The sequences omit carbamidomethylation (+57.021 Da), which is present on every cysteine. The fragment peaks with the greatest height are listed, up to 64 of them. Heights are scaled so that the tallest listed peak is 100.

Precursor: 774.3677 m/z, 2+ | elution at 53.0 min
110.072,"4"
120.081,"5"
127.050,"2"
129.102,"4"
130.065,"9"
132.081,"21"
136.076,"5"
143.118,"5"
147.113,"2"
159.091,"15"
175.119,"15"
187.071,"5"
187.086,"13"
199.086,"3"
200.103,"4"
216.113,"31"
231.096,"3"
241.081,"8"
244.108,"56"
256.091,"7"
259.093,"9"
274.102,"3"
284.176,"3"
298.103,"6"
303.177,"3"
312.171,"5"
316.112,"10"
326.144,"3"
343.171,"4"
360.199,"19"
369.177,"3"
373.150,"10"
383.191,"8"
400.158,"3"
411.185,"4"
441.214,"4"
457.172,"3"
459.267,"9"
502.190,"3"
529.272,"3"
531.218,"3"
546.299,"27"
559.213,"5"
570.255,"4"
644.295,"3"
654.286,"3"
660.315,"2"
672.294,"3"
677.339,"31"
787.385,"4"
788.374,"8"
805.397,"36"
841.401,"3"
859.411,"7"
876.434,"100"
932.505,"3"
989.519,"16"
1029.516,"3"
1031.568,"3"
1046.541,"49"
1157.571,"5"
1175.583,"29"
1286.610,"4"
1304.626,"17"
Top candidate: GWEEGIAQMSVGQR 0.99
Formula: C65H102N20O22S
Theoretical neutral mass: 1546.7198 Da
Precursor error: +0.7 ppm
Intensity explained: 81%
Cleavages seen: 12 of 13
Source protein: Uncharacterized protein (A0AC11EW10)
Position in protein: 59-72
Taxon: Ovis aries
Order not shown by the fragments: G1-W2
Identified fragments: 159.091 = imm. W, 175.119 = y1, 187.071 = internal EG, 200.103 = internal AQ, 216.113 = a2, 231.096 = internal EE-CO, 241.081 = internal EE-H2O, 244.108 = b2, 259.093 = internal EE, 298.103 = internal EEG-H2O, 303.177 = y2, 316.112 = internal EEG, 343.171 = y3-NH3, 360.199 = y3, 373.150 = b3, 459.267 = y4, 502.190 = b4, 529.272 = y5-NH3, 531.218 = a5, 546.299 = y5, 559.213 = b5, 654.286 = b6-H2O, 660.315 = y6-NH3, 672.294 = b6, 677.339 = y6, 787.385 = y7-H2O, 788.374 = y7-NH3, 805.397 = y7, 859.411 = y8-NH3, 876.434 = y8, 989.519 = y9, 1029.516 = y10-NH3, 1046.541 = y10, 1157.571 = y11-H2O, 1175.583 = y11, 1286.610 = y12-H2O, 1304.626 = y12

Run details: The sample was taken from Ovis aries. Conditions of this sample: strain: hair sheep. Digest: trypsin. Which instrument? Q Exactive Plus.